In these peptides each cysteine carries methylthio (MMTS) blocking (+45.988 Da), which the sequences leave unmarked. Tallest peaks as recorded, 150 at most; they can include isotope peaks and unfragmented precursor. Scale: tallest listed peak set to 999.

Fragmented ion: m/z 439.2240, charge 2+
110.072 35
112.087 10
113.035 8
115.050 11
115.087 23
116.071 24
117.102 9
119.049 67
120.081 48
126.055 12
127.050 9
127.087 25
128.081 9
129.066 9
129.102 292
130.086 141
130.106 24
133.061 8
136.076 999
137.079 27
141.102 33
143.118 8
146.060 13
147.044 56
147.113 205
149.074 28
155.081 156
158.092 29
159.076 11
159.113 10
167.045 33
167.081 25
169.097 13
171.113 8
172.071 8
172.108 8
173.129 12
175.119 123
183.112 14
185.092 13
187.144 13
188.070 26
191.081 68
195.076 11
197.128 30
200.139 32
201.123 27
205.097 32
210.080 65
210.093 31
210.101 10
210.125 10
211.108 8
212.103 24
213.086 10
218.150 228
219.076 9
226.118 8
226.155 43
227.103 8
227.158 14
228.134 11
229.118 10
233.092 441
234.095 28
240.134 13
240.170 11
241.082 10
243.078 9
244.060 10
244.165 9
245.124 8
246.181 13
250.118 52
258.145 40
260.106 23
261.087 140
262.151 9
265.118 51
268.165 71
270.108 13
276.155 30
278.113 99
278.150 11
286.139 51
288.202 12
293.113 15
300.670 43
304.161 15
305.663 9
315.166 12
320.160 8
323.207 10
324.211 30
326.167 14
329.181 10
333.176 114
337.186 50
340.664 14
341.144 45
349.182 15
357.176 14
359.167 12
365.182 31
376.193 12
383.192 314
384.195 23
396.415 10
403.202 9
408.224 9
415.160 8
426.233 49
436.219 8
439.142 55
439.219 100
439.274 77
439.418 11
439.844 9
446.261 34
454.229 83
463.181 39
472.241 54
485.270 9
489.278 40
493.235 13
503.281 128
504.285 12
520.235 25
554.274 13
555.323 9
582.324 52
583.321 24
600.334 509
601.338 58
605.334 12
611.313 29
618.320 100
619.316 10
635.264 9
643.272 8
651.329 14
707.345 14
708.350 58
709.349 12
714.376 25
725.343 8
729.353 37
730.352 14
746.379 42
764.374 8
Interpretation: YNPGLDAK
ID confidence: very strong, 99%
Modified residues: none | Species: Homo sapiens | Neutral mass: 876.433 Da | Order not shown by the fragments: none
Assignments:
127.087 int. PG-CO
129.102 y1-H2O
130.086 y1-NH3
130.106 y1-H2O M+1
136.076 imm. Y
137.079 imm. Y M+1
143.118 int. GL-CO
147.113 y1
155.081 int. PG
171.113 int. GL
200.139 y2-H2O
201.123 y2-NH3
212.103 int. NP
218.150 y2
229.118 int. LD
250.118 a2
260.106 b2-H2O
261.087 b2-NH3
268.165 int. PGL
278.113 b2
286.139 int. GLD
300.670 y6 2+
315.166 y3-H2O
333.176 y3
349.182 y7-NH3 2+
357.176 int. GLDA
383.192 int. PGLD
384.195 int. PGLD M+1
415.160 b4-NH3
446.261 y4
454.229 int. PGLDA
485.270 y5-H2O
503.281 y5
504.285 y5 M+1
582.324 y6-H2O
600.334 y6
601.338 y6 M+1
643.272 b6-NH3
714.376 y7

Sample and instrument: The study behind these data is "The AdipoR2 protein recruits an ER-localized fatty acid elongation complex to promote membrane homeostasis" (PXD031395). Organisms in this study: Caenorhabditis elegans and Homo sapiens. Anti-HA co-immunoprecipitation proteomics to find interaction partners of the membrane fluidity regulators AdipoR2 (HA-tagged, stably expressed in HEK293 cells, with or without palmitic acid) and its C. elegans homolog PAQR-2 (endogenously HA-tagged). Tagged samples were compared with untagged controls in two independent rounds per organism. Recorded for this sample: strain: HEK293; material: cells; genotype: HA::AdipoR2 stable expression; extract: anti-HA immunoprecipitate; method: Q Exactive HF, HCD. The proteins had been digested by trypsin. Fragmentation was done with HCD.